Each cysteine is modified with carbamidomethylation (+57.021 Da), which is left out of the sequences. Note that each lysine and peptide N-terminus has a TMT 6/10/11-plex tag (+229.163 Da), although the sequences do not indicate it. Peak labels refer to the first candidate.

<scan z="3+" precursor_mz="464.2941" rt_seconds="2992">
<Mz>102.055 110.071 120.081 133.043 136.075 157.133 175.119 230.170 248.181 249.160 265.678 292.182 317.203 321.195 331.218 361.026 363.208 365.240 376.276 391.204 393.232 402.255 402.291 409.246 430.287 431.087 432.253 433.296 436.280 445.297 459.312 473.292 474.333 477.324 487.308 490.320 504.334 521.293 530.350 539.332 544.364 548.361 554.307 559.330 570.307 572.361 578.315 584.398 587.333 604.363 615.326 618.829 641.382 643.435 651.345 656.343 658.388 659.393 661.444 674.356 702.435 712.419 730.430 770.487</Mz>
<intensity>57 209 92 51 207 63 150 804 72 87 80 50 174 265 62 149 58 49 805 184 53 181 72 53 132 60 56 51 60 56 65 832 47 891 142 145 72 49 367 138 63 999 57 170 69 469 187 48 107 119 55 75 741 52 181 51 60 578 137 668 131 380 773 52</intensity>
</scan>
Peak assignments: {"y3": 548.36, "y2": 477.32, "b3": 473.29, "y1": 376.28, "tag ion": 230.17, "b6": 730.43, "b5-H2O": 641.38, "b5": 659.39, "b4": 572.36, "b6-H2O": 712.42, "y3-H2O": 530.35, "b2": 402.26, "y4": 661.44, "a6": 702.44, "y3-H2O++": 265.68, "y2-H2O": 459.31, "a4": 544.36, "b1": 331.22, "a3": 445.30, "y4-H2O": 643.44}
Top hit: TAAVSAIATK, 0.99
Modifications: only the fixed ones
Elemental formula: C56[13C]8H113N13[15N]2O18
Calculated mass: 1389.8597 Da
Precursor mass error: +0.5 ppm
Backbone bonds with an ion: 9 of 9
Precursor neutral mass: 1389.860 Da

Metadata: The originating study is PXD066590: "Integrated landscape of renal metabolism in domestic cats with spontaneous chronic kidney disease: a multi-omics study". This sample is of Felis catus origin. Sample conditions: material: kidney medulla. Proteolysis was carried out with trypsin. Note that the instrument was Orbitrap Fusion Lumos.